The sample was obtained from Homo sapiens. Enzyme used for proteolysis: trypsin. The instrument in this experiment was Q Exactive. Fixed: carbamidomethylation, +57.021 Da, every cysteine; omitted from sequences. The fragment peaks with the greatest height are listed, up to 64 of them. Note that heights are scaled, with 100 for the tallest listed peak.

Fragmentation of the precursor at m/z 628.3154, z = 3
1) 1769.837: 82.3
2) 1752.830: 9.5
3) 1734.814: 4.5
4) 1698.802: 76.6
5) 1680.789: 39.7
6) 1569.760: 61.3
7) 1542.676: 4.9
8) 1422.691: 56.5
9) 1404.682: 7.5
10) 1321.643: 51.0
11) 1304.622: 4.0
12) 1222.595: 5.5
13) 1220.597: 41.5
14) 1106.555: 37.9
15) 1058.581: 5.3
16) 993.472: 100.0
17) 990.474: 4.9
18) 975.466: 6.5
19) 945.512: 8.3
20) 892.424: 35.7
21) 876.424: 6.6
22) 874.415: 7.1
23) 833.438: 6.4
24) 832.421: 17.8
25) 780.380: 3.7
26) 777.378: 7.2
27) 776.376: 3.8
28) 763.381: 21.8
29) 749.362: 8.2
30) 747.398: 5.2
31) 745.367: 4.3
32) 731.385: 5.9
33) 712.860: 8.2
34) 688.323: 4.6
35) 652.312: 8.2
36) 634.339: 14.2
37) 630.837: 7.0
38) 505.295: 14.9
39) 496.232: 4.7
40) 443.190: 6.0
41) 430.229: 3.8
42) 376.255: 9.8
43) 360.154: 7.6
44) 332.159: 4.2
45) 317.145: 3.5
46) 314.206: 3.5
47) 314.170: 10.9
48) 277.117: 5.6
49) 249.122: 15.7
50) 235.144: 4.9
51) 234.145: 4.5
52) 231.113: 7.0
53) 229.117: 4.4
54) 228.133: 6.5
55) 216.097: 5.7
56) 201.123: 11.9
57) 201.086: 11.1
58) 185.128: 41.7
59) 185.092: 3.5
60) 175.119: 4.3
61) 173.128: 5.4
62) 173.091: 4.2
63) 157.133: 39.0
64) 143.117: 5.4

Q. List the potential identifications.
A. IAEFTTNLTEEEEK[Methyl]SK (good, 85%) or IAEFTTNLTEEEEKSK[Methyl] (speculative, 5%)

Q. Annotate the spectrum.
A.
m/z 157.133: a2
m/z 173.091: int. AE-CO
m/z 185.128: b2
m/z 201.086: int. AE
m/z 216.097: int. TN
m/z 228.133: int. NL
m/z 231.113: int. FT-H2O
m/z 234.145: y2
m/z 249.122: int. FT
m/z 277.117: int. EF
m/z 314.170: b3
m/z 317.145: int. TTN
m/z 376.255: y3
m/z 430.229: int. TTNL
m/z 505.295: y4
m/z 634.339: y5
m/z 745.367: y6-H2O
m/z 763.381: y6
m/z 776.376: y13-H2O++
m/z 777.378: b7
m/z 874.415: y7-H2O
m/z 876.424: y15-H2O++
m/z 892.424: y7
m/z 975.466: y8-H2O
m/z 993.472: y8
m/z 1106.555: y9
m/z 1220.597: y10
m/z 1304.622: y11-NH3
m/z 1321.643: y11
m/z 1404.682: y12-H2O
m/z 1422.691: y12
m/z 1569.760: y13
m/z 1680.789: y14-H2O
m/z 1698.802: y14
m/z 1769.837: y15